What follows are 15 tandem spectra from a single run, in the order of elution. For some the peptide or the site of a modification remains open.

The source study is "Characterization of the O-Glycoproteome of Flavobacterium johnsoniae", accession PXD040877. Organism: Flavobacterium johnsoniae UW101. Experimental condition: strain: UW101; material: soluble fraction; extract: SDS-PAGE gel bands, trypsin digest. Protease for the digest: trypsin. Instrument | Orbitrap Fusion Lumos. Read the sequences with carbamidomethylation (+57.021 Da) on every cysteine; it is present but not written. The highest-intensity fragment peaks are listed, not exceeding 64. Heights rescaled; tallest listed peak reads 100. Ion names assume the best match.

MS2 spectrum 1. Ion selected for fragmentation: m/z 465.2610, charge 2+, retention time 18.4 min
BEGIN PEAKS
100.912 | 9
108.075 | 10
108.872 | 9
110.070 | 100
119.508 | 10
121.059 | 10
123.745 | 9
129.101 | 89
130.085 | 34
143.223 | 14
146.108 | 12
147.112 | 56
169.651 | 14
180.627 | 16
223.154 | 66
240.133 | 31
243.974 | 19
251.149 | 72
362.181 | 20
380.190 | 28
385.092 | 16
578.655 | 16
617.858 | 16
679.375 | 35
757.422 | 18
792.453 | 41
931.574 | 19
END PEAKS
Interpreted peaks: y1 +K at 147.112, y5 at 679.375, y6 +L at 792.453, b2 +HL at 251.149, b3 +E at 380.190, y1-H2O at 129.101, y1-NH3 at 130.085, b3-H2O at 362.181, a2 at 223.154, Imm-H at 110.070
First choice: HLEFQKK
Probability correct: 75%

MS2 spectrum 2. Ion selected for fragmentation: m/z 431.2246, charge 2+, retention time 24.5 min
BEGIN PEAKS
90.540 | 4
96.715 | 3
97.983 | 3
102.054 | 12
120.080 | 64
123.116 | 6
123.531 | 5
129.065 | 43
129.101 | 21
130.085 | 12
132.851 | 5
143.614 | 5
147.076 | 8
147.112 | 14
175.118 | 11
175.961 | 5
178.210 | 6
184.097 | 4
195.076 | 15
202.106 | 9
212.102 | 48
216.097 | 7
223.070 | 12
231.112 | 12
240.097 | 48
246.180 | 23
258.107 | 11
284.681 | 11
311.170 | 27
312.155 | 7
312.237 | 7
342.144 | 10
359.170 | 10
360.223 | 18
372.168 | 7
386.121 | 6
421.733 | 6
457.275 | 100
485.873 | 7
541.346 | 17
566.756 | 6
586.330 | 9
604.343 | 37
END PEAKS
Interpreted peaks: y1 +K at 147.112, y2 +V at 246.180, y3 +N at 360.223, y4 +P at 457.275, y5 +F at 604.343, b2 +EQ at 258.107, y1-H2O at 129.101, y1-NH3 at 130.085, b2-H2O at 240.097, a1 at 102.054, internal-PN at 212.102, internal-PNV at 311.170, internal-FPN at 359.170, Imm-F at 120.080
First choice: EQFPNVK
Probability correct: 95%
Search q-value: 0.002; Residues whose order the peaks leave open: E1-Q2

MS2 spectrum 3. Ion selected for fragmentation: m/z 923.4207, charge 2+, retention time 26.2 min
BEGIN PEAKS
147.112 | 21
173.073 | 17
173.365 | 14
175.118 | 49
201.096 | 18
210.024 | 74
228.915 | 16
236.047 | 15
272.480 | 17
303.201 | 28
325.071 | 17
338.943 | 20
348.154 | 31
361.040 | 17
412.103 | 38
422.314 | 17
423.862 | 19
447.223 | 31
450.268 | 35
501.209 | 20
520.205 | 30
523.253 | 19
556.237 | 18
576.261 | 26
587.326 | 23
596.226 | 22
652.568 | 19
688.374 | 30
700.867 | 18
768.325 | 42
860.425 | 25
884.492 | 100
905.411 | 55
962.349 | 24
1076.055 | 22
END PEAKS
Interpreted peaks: nothing assigned
First choice: no peptide assigned

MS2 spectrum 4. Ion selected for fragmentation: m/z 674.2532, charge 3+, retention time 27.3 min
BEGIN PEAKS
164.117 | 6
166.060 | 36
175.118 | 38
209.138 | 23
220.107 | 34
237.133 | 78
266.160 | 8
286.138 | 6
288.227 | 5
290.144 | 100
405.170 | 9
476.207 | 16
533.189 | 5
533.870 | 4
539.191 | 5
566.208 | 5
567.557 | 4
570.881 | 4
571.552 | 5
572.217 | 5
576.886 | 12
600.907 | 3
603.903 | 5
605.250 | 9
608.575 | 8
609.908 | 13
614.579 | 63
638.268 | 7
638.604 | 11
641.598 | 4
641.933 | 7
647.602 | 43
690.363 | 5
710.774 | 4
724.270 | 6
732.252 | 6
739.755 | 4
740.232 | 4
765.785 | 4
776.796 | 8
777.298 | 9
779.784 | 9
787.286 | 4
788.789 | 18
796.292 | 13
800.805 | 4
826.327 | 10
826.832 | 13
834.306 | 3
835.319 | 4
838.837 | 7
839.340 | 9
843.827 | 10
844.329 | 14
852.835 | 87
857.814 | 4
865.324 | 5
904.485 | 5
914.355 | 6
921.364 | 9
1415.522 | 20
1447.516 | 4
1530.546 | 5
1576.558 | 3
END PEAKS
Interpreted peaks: nothing assigned
First choice: unknown

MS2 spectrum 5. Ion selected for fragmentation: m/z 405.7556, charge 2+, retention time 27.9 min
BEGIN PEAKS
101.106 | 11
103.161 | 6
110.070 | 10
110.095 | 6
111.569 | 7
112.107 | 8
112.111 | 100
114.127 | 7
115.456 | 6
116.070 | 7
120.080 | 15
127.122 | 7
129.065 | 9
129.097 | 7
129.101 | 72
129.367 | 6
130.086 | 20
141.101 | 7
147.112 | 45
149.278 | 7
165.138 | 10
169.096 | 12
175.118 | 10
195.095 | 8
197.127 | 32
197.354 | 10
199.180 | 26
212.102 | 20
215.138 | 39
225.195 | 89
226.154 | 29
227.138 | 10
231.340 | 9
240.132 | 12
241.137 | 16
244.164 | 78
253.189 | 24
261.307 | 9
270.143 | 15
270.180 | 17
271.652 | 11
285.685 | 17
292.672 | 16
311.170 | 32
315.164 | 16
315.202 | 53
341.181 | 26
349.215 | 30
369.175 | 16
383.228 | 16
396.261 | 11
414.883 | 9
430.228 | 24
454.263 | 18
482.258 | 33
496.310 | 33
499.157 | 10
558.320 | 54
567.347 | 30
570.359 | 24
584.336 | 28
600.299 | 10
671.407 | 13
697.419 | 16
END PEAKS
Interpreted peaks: y1 +K at 147.112, y2 +P at 244.164, y6 at 584.336, y6 2+ at 292.672, y7 +L at 697.419, y7 2+ at 349.215, b6 at 567.347, y1-H2O at 129.101, y1-NH3 at 130.086, y2-H2O at 226.154, y2-NH3 at 227.138, a2 at 199.180, internal-LGV at 270.180, internal-GVPS at 341.181, Imm-K at 101.106
First choice: ILGVPSPK
Probability correct: 50%

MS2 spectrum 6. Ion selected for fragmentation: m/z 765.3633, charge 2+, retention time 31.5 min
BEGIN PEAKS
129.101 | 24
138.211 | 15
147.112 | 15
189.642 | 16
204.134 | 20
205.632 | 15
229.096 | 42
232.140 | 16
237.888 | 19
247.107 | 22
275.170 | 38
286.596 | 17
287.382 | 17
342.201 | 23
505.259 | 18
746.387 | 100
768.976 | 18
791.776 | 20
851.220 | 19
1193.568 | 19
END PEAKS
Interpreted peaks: nothing assigned
First choice: no peptide assigned

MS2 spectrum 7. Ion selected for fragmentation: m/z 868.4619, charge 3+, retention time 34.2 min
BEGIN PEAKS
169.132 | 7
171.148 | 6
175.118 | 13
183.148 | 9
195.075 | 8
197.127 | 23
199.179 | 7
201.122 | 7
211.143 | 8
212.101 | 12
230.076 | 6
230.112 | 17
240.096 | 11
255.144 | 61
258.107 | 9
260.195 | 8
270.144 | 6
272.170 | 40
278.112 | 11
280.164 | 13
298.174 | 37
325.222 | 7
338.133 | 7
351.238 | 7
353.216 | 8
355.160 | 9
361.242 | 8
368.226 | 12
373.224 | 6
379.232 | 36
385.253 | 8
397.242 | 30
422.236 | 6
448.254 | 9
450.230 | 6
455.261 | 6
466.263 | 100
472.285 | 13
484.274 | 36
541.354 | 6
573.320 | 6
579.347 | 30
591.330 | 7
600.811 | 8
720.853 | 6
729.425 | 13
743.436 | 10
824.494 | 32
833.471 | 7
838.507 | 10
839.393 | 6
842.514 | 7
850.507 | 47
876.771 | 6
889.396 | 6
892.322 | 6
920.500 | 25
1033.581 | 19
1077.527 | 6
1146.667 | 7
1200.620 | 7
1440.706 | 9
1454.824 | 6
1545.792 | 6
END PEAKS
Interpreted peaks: y2 +LK at 260.195, y3 +T at 361.242, y5 +TE at 591.330, y7 +NK at 833.471, y8 +S at 920.500, y9 +I at 1033.581, y10 +L at 1146.667, b2 +QE at 258.107, b3 +P at 355.160, y5-H2O at 573.320, b2-H2O at 240.096, b3-NH3 at 338.133, b4-H2O at 450.230, b12-NH3 at 1440.706, b12-NH3 2+ at 720.853, a2 at 230.112
First choice: QEPLKYNLLENDLISNKTETLK
Probability correct: 90%
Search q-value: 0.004; Residues whose order the peaks leave open: Q1-E2, L4-D12, N16-K17, T18-E19, L21-K22

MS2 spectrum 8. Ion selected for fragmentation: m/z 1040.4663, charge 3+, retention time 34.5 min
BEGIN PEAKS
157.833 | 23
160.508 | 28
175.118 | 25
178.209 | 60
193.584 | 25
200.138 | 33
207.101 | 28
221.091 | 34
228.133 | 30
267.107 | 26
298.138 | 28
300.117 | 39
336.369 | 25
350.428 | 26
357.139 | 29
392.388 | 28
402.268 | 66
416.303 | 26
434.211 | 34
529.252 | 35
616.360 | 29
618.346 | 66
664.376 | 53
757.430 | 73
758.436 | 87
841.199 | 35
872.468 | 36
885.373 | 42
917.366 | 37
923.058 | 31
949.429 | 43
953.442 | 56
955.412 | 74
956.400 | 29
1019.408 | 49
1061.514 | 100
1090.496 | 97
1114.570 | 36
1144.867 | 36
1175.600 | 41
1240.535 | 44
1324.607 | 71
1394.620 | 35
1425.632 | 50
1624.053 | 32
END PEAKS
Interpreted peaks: nothing assigned
First choice: none found

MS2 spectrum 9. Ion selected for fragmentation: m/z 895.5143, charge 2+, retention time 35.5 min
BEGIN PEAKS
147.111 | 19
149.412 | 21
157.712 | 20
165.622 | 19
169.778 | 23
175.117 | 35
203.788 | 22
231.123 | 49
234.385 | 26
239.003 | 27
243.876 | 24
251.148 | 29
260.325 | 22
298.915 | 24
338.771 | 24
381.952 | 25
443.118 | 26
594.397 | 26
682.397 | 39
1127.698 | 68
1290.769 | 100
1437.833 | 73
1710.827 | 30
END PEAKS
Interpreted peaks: y1 +R at 175.117, y10 at 1127.698, y11 +Y at 1290.769, y12 +F at 1437.833
First choice: SKHFYTQILGLTIIR
Probability correct: 85%
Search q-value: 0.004; Residues whose order the peaks leave open: S1-H3, T6-I14

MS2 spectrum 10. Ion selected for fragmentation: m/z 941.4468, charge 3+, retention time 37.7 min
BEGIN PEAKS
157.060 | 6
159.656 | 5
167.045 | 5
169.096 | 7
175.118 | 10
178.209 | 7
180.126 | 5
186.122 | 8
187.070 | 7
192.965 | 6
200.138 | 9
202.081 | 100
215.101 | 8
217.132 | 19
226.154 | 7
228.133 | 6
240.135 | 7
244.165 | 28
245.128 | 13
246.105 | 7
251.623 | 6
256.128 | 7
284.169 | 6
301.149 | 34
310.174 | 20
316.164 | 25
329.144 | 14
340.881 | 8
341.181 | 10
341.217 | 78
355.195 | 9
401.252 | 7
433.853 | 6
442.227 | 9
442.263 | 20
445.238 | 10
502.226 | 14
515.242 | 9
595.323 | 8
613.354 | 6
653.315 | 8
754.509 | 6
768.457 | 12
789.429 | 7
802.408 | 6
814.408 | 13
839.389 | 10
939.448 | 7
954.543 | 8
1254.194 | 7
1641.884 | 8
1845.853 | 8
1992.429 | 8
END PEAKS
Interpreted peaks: y2 +YK at 310.174, y5 +DLD at 653.315, y6 +W at 839.389, y14 2+ at 814.408, b2 +AD at 187.070, b5 +PFA at 502.226, a3 at 256.128
First choice: ADPFALYCEKPPHTASVVWDLDYK
Probability correct: 90%
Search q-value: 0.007; Residues whose order the peaks leave open: A1-D2, P3-A5, L6-K10, P11-V18, D20-D22, Y23-K24
Another precursor seems to contribute: SNVVDVNINLTDVKDDKVLVTVTPPK/3 at m/z 941.52, with b2 at 202.081, y2 at 244.165, b3 at 301.149, y3 at 341.217, y4 at 442.263, b5 at 515.242

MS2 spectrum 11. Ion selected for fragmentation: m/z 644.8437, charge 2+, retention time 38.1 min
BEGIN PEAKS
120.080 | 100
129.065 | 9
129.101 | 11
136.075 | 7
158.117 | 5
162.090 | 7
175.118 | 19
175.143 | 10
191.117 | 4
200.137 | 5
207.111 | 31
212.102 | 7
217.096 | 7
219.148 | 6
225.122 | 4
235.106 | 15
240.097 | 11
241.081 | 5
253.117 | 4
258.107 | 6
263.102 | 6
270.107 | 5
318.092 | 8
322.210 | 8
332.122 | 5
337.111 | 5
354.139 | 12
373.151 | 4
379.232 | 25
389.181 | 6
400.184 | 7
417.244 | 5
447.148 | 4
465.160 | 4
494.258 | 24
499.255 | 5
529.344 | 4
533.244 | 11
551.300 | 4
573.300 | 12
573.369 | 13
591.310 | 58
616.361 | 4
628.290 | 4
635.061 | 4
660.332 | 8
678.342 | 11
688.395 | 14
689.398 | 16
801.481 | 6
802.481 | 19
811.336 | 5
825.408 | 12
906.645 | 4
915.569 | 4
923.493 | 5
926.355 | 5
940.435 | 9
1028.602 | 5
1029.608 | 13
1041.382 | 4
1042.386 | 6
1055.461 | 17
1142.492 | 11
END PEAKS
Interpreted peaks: nothing assigned
First choice: unassigned

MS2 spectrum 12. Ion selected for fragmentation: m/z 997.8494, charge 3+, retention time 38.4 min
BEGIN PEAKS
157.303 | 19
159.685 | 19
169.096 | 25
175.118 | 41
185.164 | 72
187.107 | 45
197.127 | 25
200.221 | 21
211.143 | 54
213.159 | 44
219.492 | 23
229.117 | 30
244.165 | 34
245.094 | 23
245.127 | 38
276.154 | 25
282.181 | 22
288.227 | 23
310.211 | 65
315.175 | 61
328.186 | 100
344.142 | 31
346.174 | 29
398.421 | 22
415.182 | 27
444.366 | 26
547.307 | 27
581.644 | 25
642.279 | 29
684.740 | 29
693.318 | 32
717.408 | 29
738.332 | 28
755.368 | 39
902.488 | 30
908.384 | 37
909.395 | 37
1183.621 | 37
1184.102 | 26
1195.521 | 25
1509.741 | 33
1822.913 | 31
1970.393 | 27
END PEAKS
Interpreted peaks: y2 +EK at 276.154, y5 +TAV at 547.307, y7 +GL at 717.408, y9 +GQ at 902.488, y14 at 1509.741, y14 2+ at 755.368, b2 +VL at 213.159, b3 +D at 328.186, a2 at 185.164, internal-APL at 282.181, internal-PLV at 310.211, internal-DVE at 344.142, internal-DVEA at 415.182
First choice: VLDVEAPLVYAPSKEVSYEGQGLTAVEK
Probability correct: 90%
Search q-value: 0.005; Residues whose order the peaks leave open: V1-L2, V4-K14, E15-E19, G20-Q21, G22-L23, T24-V26, E27-K28

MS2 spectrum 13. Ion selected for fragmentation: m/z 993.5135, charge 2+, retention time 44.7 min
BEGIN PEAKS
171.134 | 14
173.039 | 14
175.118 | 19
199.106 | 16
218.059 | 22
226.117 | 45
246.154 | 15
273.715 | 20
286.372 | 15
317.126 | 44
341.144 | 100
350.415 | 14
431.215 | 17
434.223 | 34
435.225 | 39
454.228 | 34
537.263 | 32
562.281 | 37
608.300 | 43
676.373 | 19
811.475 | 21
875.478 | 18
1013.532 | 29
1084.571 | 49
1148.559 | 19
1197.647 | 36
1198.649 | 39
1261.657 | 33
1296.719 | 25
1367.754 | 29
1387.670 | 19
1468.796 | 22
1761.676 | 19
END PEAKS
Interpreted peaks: nothing assigned
First choice: unassigned

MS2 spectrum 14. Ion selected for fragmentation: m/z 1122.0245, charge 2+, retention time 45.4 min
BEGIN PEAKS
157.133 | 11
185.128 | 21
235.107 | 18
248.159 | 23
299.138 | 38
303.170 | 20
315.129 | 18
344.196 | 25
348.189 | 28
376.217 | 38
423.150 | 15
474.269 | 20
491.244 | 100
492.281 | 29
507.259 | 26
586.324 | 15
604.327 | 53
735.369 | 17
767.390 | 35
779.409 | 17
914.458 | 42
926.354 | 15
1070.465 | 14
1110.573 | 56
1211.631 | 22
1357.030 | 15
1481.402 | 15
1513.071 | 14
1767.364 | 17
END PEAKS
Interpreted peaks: nothing assigned
First choice: unidentified

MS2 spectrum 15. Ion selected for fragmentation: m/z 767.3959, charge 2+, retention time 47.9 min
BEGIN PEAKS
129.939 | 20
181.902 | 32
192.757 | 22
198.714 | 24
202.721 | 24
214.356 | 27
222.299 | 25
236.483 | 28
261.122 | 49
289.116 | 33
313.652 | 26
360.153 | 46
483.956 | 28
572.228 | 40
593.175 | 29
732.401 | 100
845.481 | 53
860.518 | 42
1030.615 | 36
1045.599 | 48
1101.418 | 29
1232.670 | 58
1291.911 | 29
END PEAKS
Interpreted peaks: nothing assigned
First choice: not identified